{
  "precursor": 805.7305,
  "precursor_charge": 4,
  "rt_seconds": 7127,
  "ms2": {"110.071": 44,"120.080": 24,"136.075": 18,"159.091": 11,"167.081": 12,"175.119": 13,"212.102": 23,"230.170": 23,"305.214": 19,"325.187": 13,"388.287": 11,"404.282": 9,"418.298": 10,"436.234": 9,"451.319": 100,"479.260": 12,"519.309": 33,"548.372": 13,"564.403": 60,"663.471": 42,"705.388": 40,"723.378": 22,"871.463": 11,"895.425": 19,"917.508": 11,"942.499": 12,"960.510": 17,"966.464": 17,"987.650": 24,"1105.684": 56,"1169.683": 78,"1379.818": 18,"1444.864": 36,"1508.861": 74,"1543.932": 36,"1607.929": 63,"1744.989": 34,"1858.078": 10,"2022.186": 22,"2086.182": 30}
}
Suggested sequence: [TMTpro]-K[TMTpro]GM[Oxidation]LDPLEVHLLDFPNIVIK[TMTpro]
Posterior probability: 0.99
Next best: none
Monoisotopic mass: 3218.8923 Da
Matched intensity: 72%
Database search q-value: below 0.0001
Precursor neutral mass: 3218.893 Da
Residues whose order the peaks leave open: K1-D5, P6-L7, L12-D13, P15-I17
Peak annotations:
451.319,y1
564.403,y2
663.471,y3
987.650,y6
1169.683,b5
1379.818,b7
1508.861,b8
1607.929,b9
1744.989,b10
1858.078,b11
2086.182,b13
1105.684,b5-CH4SO
1444.864,b8-CH4SO
1543.932,b9-CH4SO
2022.186,b13-CH4SO
212.102,internal PN
325.187,internal PNI
479.260,internal LEVH
110.071,H immonium
120.080,F immonium
305.214,intact tag

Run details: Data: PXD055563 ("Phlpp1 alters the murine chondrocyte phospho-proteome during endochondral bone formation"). The sample is from Mus musculus. The sample: material: chondrocytes; extract: total protein (unenriched); fraction: 05. The proteins were cleaved with trypsin. These spectra were measured on Orbitrap Fusion Lumos.